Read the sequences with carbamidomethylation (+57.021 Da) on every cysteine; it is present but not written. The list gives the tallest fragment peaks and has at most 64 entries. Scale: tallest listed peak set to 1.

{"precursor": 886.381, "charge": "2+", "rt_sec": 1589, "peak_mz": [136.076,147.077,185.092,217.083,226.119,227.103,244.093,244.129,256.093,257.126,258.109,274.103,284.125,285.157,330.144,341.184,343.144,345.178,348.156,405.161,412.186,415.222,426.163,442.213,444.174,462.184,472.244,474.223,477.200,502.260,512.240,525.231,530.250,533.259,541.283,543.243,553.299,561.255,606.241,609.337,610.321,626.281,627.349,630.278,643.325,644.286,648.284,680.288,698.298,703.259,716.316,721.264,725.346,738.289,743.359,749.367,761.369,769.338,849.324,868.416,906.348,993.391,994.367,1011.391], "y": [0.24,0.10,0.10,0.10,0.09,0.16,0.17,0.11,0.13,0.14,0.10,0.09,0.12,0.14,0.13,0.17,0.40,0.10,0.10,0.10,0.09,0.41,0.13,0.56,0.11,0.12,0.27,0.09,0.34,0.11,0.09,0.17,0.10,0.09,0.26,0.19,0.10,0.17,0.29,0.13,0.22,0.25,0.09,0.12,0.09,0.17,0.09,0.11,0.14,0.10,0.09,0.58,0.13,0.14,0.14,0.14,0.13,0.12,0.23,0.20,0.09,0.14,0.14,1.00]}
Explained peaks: 1011.391 -> y9, 405.161 -> b4, 462.184 -> b5, 561.255 -> b6, 648.284 -> b7, 761.369 -> b8, 274.103 -> y3-NH3, 994.367 -> y9-NH3, 444.174 -> b5-H2O, 543.243 -> b6-H2O, 630.278 -> b7-H2O, 743.359 -> b8-H2O, 533.259 -> a6, 226.119 -> internal GVS-H2O, 244.129 -> internal GVS, 330.144 -> internal PSY-H2O, 345.178 -> internal TGVS, 348.156 -> internal PSY, 477.200 -> internal PSYE, 606.241 -> internal PSYEE, 721.264 -> internal PSYEED, 136.076 -> imm. Y
ID: STDTGVSLPSYEEDQGS - 90%
Chemical formula: C72H110N18O34; Calculated mass: 1770.7432 Da; Cleavages seen: 5 of 16; Observed mass: 1770.747 Da; Cleavage: one end was not made by the enzyme; Residues the ladder does not order: S1-T4, P9-S17

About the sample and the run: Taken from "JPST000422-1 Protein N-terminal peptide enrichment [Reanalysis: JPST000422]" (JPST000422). The sample: run type: fraction series; organism: Homo sapiens; strain: HEK293T; material: cells; extract: TrypN digest, SCX salt gradient fractionation; fraction: SCX fraction 4. enzyme=trypsin. The mass spectrometer was Orbitrap Fusion Lumos.